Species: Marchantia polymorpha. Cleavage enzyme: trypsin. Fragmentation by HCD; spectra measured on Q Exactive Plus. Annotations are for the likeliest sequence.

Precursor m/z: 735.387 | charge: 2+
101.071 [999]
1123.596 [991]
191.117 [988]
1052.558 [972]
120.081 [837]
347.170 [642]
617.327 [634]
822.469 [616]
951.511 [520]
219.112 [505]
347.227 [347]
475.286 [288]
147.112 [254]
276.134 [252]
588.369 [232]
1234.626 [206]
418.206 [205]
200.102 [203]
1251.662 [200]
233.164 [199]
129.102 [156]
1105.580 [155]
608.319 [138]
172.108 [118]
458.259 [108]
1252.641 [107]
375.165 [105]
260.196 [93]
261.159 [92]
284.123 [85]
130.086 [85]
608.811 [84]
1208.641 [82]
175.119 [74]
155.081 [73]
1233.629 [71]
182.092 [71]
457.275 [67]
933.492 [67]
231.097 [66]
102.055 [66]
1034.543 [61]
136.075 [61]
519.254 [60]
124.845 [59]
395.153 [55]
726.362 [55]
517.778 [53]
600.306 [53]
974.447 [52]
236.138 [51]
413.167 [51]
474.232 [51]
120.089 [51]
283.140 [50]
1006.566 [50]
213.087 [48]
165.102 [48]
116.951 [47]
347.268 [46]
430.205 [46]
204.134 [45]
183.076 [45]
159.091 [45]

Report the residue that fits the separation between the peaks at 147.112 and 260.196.
Spacing 113.084 -> leucine or isoleucine (L/I), residue mass 113.084.

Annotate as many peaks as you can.
147.112 y(1)
260.196 y(2)
347.227 y(3)
475.286 y(4)
588.369 y(5)
822.469 y(7)
951.511 y(8)
1052.558 y(9)
1123.596 y(10)
1251.662 y(11)
219.112 b(2)
347.170 b(3)
418.206 b(4)
519.254 b(5)
129.102 y(1)-H2O
130.086 y(1)-NH3
457.275 y(4)-H2O
458.259 y(4)-NH3
1034.543 y(9)-H2O
517.778 y(9)-H2O(2+)
1105.580 y(10)-H2O
1234.626 y(11)-NH3
617.327 y(11)-H2O(2+)
191.117 a(2)
172.108 int(QA-CO)
200.102 int(QA)
213.087 int(TE-H2O)
231.097 int(TE)
233.164 int(FL-CO)
261.159 int(FL)
276.134 int(FQ)
101.071 immonium Q
102.055 immonium E
120.081 immonium F

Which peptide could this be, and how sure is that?
1. AFQATESFLQSIK | 0.99

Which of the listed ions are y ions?
y1, y2, y3, y4, y5, y7, y8, y9, y10 and y11.